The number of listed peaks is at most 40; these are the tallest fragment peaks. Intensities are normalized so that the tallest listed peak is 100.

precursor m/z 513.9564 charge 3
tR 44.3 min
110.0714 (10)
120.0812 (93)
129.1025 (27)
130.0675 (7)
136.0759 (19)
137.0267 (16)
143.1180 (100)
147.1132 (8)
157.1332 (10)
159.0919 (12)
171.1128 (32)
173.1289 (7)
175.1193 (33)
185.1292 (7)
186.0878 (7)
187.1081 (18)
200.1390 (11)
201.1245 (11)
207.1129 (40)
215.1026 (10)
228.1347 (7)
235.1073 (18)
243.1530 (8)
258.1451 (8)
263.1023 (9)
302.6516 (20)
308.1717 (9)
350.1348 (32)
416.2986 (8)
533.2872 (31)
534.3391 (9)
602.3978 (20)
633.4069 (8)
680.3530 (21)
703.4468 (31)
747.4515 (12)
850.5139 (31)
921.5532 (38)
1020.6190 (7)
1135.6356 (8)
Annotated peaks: 175.12: y1 | 416.30: y3 | 602.40: y5 | 703.45: y6 | 850.51: y7 | 921.55: y8 | 1020.62: y9 | 171.11: b2 | 258.15: b3 | 200.14: y3-NH3++ | 143.12: a2 | 173.13: internal LS-CO | 187.11: internal SV | 201.12: internal LS | 207.11: internal SF-CO | 215.10: internal DV | 235.11: internal SF | 263.10: internal FD | 350.13: internal SFD | 120.08: immonium F
Peptide candidates:
* GLSFDVAFTSVLKR (very high)
Molecular formula: C71H114N18O20 | Theoretical neutral mass: 1538.8457 Da | Precursor error: +1.1 ppm | Intensity explained: 69% | Protein: phosphoglycerate mutase (2,3-diphosphoglycerate-dependent) (EmuJ_000799500, A0A068YDW9) | Taxon: Echinococcus multilocularis | Measured neutral mass: 1538.847 Da

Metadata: The sample originates from Echinococcus multilocularis. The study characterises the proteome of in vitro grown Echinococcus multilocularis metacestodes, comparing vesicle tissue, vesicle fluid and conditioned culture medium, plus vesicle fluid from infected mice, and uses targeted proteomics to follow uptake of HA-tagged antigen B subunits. Sample details: material: metacestode vesicle tissue; method: nanoLC C18, Q Exactive, data-dependent label-free. The digesting enzyme was trypsin. Spectra were acquired by HCD fragmentation.